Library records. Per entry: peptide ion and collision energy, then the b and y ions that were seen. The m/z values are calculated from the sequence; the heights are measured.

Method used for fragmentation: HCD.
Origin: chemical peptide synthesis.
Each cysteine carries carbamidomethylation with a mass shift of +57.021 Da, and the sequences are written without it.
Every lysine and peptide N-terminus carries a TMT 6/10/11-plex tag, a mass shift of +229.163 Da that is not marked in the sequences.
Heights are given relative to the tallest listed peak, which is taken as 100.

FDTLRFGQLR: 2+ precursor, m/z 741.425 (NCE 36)
    175.119=86% y1
    288.203=9% y2
    377.239=16% b1
    473.283=7% y4
    492.266=81% b2
    495.796=100% y8(2+)
    553.309=9% y9(2+)
    593.313=12% b3
    597.827=11% b8(2+)
    620.352=21% y5
    654.369=25% b9(2+)
    706.397=11% b4
    862.498=7% b5
    990.584=33% y8
    1066.588=5% b7
    1194.647=9% b8
    1307.731=47% b9

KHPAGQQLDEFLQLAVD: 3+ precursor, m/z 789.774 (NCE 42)
    134.045=2% y1
    233.113=6% y2
    294.218=3% b1(2+)
    304.150=1% y3
    362.747=10% b2(2+)
    411.274=2% b3(2+)
    446.792=14% b4(2+)
    475.303=8% b5(2+)
    539.332=30% b6(2+)
    587.428=19% b1
    603.361=64% b7(2+)
    659.903=22% b8(2+)
    717.417=100% b9(2+)
    724.487=19% b2
    781.938=93% b10(2+)
    855.472=29% b11(2+)
    892.577=2% b4
    912.014=4% b12(2+)
    949.598=2% b5
    976.044=2% b13(2+)
    1077.657=2% b6
    1205.715=1% b7

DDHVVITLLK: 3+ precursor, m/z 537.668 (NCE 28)
    299.145=29% b3(2+)
    301.726=1% y3(2+)
    345.197=1% b1
    348.679=86% b4(2+)
    352.249=2% y4(2+)
    376.276=42% y1
    398.214=100% b5(2+)
    408.791=1% y5(2+)
    454.756=34% b6(2+)
    460.224=3% b2
    489.360=72% y2
    505.279=29% b7(2+)
    561.821=7% b8(2+)
    597.283=26% b3
    602.444=28% y3
    618.363=2% b9(2+)
    696.351=13% b4
    703.492=43% y4
    795.420=9% b5
    816.576=22% y5
    908.504=2% b6
    915.644=7% y6